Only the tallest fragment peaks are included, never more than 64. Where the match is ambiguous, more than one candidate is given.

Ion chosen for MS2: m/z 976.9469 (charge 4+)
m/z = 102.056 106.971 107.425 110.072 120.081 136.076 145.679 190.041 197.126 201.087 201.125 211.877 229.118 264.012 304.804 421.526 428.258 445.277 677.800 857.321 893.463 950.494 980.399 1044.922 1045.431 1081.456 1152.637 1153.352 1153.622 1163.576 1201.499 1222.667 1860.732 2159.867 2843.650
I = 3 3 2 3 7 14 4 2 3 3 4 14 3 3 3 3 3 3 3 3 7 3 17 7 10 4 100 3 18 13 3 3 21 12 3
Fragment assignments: 1152.637 = y_12+; 857.321 = b_15++; 1860.732 = b_16+; 980.399 = b_17++; 1044.922 = b_18++; 2159.867 = b_19+; 1201.499 = b_21++; 102.056 = a_1+; 201.087 = internal EA; 229.118 = internal VE; 110.072 = immonium H; 120.081 = immonium F; 136.076 = immonium Y; 1045.431 = b_18++ 13C
Likeliest peptide: EREAGN[+0.9840]DEAHLMDEDFVEALEYGMPPTGGLGIGIDR
How sure: 0.45
Not ruled out: none

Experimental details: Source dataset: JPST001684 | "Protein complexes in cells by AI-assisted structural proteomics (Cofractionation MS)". The sample was obtained from Bacillus subtilis subsp. subtilis str. 168. The digestion used trypsin. The mass spectrometer was Q Exactive.